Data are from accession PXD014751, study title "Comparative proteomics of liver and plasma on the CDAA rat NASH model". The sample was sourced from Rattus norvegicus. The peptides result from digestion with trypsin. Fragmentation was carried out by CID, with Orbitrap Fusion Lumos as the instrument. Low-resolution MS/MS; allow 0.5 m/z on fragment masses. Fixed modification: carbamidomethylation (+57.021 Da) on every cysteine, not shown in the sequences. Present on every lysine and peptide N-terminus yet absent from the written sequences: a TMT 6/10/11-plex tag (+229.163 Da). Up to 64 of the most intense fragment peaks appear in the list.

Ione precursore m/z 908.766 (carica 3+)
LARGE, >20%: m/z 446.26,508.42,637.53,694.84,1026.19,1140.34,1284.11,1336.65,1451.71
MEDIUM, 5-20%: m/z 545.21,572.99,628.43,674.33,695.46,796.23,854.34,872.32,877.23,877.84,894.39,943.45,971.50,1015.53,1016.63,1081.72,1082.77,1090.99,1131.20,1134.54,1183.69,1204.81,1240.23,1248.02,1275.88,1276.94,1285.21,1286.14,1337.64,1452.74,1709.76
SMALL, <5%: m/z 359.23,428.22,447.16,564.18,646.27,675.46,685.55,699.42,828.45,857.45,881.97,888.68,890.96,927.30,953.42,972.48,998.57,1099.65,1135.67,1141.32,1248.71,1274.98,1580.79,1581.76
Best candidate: EGEEPTVYSDDEEPKDEAAR
Probability: 0.99
Modified residues: only the fixed ones; Calculated monoisotopic mass: 2723.2816 Da; Explained intensity: 74%; Cleavages seen: 14 of 19; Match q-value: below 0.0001; From protein: Membrane-associated progesterone receptor component 1 (Pgrmc1, P70580); Precursor neutral mass: 2723.276 Da; Order not shown by the fragments: G2-E3, P5-T6, S9-D10, P14-D16
Identified fragments: 446.26 -> y4; 1015.53 -> y7; 508.42 -> y7++; 572.99 -> y8++; 637.53 -> y9++; 694.84 -> y10++; 877.23 -> y13++; 1026.19 -> y16++; 1090.99 -> y17++; 1183.69 -> y19++; 359.23 -> b1; 545.21 -> b3; 674.33 -> b4; 872.32 -> b6; 971.50 -> b7; 1134.54 -> b8; 1336.65 -> b10; 1451.71 -> b11; 1580.79 -> b12; 1709.76 -> b13; 1140.34 -> b16++; 1204.81 -> b17++; 1240.23 -> b18++; 1275.88 -> b19++; 428.22 -> y4-H2O; 998.57 -> y7-NH3; 854.34 -> b6-H2O; 953.42 -> b7-H2O; 1131.20 -> b16-H2O++; 447.16 -> y4 isotope; 675.46 -> b4 isotope; 972.48 -> b7 isotope; 1016.63 -> y7 isotope; 1135.67 -> b8 isotope; 1337.64 -> b10 isotope; 1452.74 -> b11 isotope; 1581.76 -> b12 isotope